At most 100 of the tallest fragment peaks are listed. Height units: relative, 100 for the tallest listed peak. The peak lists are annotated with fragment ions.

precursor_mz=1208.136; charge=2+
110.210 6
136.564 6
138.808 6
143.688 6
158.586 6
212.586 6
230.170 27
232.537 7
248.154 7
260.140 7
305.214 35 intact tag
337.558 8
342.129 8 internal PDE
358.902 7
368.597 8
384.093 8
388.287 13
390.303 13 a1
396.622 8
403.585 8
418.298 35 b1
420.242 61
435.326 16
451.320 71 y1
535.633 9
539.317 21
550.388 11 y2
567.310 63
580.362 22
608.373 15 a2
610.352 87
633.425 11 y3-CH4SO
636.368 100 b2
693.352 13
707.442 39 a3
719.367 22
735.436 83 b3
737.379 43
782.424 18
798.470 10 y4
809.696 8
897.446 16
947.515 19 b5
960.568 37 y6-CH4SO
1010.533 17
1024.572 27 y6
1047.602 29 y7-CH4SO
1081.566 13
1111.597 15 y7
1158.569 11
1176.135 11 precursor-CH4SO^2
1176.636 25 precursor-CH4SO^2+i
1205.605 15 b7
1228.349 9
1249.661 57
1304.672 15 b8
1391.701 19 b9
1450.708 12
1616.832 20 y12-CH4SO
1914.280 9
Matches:
* [+304.2071]-LW[+31.9898]VPDEEVSPETM[+15.9949]VK[+304.2071] - 90%
Monoisotopic mass: 2414.2536 Da | Explained intensity: 50% | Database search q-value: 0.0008 | Species: Mus musculus | Order not shown by the fragments: P4-D5, P10-E11, T12-M13

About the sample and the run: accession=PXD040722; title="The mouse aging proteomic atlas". The sample was obtained from Mus musculus. The sample: strain: C57BL/6J; genotype: wild type; mixed in run: ages 6, 15, 24 and 30 months. The proteins were cleaved with trypsin. Acquired on Orbitrap Fusion Lumos.